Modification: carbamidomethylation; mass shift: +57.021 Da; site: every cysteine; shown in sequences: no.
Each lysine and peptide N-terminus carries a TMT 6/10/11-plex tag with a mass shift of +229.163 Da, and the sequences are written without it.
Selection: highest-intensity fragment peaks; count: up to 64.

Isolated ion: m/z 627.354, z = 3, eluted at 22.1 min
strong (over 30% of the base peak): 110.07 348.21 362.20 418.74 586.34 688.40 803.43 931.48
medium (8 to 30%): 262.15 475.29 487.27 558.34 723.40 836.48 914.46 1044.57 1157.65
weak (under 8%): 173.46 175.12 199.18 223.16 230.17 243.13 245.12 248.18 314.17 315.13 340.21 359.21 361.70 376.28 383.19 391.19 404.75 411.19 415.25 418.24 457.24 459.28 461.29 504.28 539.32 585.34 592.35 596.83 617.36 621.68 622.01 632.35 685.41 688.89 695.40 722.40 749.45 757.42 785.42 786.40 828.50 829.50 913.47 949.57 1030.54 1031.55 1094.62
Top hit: EQVHLIQN[Deamidated]AIIESR
Assignment confidence: firm, 99%
Alternatives: none found
Matched intensity: 83%
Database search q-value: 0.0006
Interpreted peaks: imm(H) (110.07) | y1+ (175.12) | whole tag (230.17) | int(IE) (243.13) | y2-NH3+ (245.12) | y2+ (262.15) | int(QN[Deamidated]A) (315.13) | b1+ (359.21) | b4++ (362.20) | y3+ (391.19) | b5++ (418.74) | y8-H2O++ (457.24) | a2+ (459.28) | b6++ (475.29) | b2+ (487.27) | y4+ (504.28) | b7++ (539.32) | a3+ (558.34) | b3+ (586.34) | b8++ (596.83) | y5+ (617.36) | precursor-NH3+++ (621.68) | precursor-NH3+++ iso1 (622.01) | b9++ (632.35) | y6+ (688.40) | b10++ (688.89) | a4+ (695.40) | b4+ (723.40) | y7-H2O+ (785.42) | y7-NH3+ (786.40) | y7+ (803.43) | b5+ (836.48) | y8-H2O+ (913.47) | y8-NH3+ (914.46) | y8+ (931.48) | b6+ (949.57) | y9+ (1044.57) | y10+ (1157.65)

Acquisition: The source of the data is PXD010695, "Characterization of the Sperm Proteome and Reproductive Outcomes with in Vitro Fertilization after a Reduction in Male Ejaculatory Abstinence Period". Organism of origin: Homo sapiens. The sample: material: sperm from semen; clinical group: normal. Protein digestion was performed with trypsin. MS instrument: Orbitrap Fusion | fragmentation: HCD.